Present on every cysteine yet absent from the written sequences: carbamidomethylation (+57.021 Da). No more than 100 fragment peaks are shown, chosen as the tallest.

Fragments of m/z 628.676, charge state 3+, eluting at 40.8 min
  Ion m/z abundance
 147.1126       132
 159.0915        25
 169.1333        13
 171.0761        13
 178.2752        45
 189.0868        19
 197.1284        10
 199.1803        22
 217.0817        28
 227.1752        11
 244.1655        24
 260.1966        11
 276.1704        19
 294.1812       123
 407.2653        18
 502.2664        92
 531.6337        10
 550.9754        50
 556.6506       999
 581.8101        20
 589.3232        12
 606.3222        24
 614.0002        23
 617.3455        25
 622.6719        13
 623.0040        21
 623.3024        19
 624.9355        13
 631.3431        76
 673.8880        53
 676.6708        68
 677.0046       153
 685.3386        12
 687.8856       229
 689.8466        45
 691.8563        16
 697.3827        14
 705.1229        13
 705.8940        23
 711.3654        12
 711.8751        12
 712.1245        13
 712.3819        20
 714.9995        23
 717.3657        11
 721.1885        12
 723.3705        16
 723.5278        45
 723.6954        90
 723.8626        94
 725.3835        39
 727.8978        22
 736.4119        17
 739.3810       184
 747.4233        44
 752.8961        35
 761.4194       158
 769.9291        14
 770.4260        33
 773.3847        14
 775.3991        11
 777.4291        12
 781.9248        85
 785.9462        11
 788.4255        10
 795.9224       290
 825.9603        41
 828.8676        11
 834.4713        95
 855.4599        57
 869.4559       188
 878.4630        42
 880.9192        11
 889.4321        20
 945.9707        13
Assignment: TDPVTGRSRGFGFVLFK, good, 90%
Modifications: none; Bond coverage: 7 of 16; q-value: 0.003
What each peak is: 147.1126 is y1, 294.1812 is y2, 407.2653 is y3, 736.4119 is y13²⁺, 785.9462 is y14²⁺, 834.4713 is y15²⁺, 556.6506 is y15³⁺, 217.0817 is b2, 689.8466 is b13²⁺, 739.3810 is b14²⁺, 795.9224 is b15²⁺, 869.4559 is b16²⁺, 276.1704 is y2-H2O, 727.8978 is y13-NH3²⁺, 777.4291 is y14-NH3²⁺, 825.9603 is y15-NH3²⁺, 189.0868 is a2, 622.6719 is precursor-H2O³⁺, 623.0040 is precursor-NH3³⁺

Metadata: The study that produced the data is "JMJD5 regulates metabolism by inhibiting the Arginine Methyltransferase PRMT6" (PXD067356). The study covers Homo sapiens and Mus musculus. The study asks how the dioxygenase JMJD5 acts on its targets and identifies arginine hydroxylation of ISY1, which then inhibits PRMT6. These runs analyse ISY1 in the presence of wild-type or catalytically dead JMJD5, in triplicate, presumably to detect the JMJD5-dependent hydroxylation. Digestion: trypsin. Acquired on Orbitrap Fusion Lumos with HCD.